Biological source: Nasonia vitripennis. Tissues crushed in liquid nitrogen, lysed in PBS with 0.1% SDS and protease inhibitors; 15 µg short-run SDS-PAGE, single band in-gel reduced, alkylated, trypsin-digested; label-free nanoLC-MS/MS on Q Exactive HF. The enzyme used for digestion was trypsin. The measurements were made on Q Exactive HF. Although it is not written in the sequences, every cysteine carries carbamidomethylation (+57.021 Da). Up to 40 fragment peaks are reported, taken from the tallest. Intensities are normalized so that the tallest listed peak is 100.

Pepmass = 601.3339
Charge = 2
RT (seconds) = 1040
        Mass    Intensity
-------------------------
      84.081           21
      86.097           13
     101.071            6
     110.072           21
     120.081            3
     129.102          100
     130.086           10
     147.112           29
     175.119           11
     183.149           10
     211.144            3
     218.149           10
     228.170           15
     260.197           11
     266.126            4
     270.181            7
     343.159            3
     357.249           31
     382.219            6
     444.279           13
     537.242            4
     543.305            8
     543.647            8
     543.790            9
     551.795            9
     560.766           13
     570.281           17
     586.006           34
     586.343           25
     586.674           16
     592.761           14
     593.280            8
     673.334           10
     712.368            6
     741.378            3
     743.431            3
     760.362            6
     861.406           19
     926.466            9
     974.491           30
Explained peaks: 147.112 y(1) +K, 673.334 y(5), 760.362 y(6) +S, 861.406 y(7) +T, 974.491 y(8) +I, 551.795 y(9)(2+) +K, 228.170 b(2) +VK, 129.102 y(1)-H2O, 130.086 y(1)-NH3, 211.144 b(2)-NH3, 84.081 imm(K-NH3), 86.097 imm(L/I), 110.072 imm(H)
Interpretation: VKITSPHYEK (confidence 0.99)
Modifications: none
Theoretical neutral mass: 1200.6503 Da
Mass error: +2.5 ppm
Bonds covered: 6 of 9
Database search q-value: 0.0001
Protein: glutathione transferase (A0A7M6UDH8)
Protein positions: 100-109
Protein's organism: Nasonia vitripennis
Order not shown by the fragments: P6-E9